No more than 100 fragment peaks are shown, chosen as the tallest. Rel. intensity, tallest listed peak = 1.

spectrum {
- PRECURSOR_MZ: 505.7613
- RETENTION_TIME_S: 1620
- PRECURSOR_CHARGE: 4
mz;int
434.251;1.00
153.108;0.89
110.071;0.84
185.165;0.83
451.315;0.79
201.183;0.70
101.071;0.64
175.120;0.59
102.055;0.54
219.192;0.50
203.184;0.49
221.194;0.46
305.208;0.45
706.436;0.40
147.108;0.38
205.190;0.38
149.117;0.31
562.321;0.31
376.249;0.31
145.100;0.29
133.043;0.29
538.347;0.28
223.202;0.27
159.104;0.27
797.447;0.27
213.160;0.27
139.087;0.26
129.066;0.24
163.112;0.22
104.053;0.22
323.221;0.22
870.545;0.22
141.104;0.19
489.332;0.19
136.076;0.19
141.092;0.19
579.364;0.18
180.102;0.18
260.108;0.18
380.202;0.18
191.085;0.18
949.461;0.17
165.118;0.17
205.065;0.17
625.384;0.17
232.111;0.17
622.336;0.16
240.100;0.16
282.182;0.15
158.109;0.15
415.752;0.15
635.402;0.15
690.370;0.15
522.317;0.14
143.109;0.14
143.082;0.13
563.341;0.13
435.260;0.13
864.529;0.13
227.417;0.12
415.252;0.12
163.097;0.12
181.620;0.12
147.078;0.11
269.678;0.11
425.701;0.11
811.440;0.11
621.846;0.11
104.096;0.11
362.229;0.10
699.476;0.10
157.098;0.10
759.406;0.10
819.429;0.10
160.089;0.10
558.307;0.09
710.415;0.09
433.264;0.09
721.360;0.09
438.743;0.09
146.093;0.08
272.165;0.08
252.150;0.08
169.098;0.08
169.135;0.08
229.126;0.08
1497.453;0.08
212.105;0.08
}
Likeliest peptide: (+304.21)-EQQC(+57.02)VIM(+15.99)GESSK(+304.21)
Confidence: 99%
Modified residues: an iTRAQ 8-plex tag on the N-terminus, carbamidomethylation on C4, oxidation on M7 and an iTRAQ 8-plex tag on K12
Formula: C69[13C]14H142N22[15N]2O29S2
Bonds covered: 8 of 11
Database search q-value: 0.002
Organism: Capra hircus
Precursor neutral mass: 2019.016 Da
Fragment annotation:
* 101.071 = imm(Q)
* 102.055 = imm(E)
* 104.053 = imm(M)
* 133.043 = imm(C(cam))
* 269.678 = y2^2
* 434.251 = b1
* 451.315 = y1
* 538.347 = y2
* 562.321 = b2
* 625.384 = y3
* 690.370 = b3
* 721.360 = y10-17^2
* 811.440 = y5
* 949.461 = b5

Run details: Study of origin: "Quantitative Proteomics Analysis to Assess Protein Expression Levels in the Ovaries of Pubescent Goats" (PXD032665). Derived from Capra hircus. Experimental condition: strain: Anhui white goat; material: ovary; itraq mix: prepubertal and pubertal ovaries. enzyme=trypsin. The measurements were made on Q Exactive HF.